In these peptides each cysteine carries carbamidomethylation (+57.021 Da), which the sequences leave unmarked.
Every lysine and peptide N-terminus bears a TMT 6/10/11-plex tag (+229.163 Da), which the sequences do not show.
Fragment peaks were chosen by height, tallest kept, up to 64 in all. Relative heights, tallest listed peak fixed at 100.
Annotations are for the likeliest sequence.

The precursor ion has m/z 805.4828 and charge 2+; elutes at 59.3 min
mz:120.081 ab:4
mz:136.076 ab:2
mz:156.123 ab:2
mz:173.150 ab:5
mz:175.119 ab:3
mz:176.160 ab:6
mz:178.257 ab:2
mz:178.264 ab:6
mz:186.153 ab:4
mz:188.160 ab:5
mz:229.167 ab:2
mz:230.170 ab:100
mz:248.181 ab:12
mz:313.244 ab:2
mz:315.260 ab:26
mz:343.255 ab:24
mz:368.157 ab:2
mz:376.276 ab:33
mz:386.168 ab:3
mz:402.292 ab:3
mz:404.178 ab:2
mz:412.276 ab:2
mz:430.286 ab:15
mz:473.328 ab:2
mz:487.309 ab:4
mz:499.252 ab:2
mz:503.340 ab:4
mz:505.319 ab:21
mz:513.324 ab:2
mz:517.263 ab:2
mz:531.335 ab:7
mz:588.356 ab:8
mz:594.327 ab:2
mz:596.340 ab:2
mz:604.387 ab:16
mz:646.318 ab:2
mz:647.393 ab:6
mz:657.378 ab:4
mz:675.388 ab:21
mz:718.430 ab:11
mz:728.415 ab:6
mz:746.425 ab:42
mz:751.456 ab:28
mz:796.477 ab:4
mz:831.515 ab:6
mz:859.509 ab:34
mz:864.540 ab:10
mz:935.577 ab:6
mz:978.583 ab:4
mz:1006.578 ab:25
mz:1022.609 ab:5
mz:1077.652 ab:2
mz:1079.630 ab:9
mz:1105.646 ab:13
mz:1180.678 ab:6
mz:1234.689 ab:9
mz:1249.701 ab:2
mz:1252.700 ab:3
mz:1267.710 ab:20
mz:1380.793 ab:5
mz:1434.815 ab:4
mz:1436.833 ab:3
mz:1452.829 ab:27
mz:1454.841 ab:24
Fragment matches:
376.276  y1
505.319  y2
604.387  y3
751.456  y4
864.540  y5
935.577  y6
1022.609  y7
1079.630  y8
1180.678  y9
1267.710  y10
343.255  b1
430.286  b2
531.335  b3
588.356  b4
675.388  b5
746.425  b6
859.509  b7
1006.578  b8
1105.646  b9
1234.689  b10
487.309  y2-H2O
1249.701  y10-H2O
412.276  b2-H2O
513.324  b3-H2O
657.378  b5-H2O
728.415  b6-H2O
315.260  a1
402.292  a2
503.340  a3
647.393  a5
718.430  a6
831.515  a7
978.583  a8
1077.652  a9
796.477  prec-H2O²⁺
120.081  imm(F)
230.170  tag ion
Peptide call: ISTGSAIFVEK
Certainty: 0.99
Monoisotopic mass: 1608.9493 Da; Mass error: +1.1 ppm; Matched intensity: 80%; Bond coverage: 10 of 10; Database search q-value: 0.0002; Observed mass: 1608.951 Da

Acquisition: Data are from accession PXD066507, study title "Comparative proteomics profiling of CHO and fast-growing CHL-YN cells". Organism: Cricetulus griseus. Sample conditions: tmt channels: CHO-K1-IgG cells, CHL-YN-IgG cells, lung tissue (triplicates); fraction: 12. Digestion enzyme: trypsin. The spectra come from Orbitrap Fusion Lumos, and fragmentation was by HCD.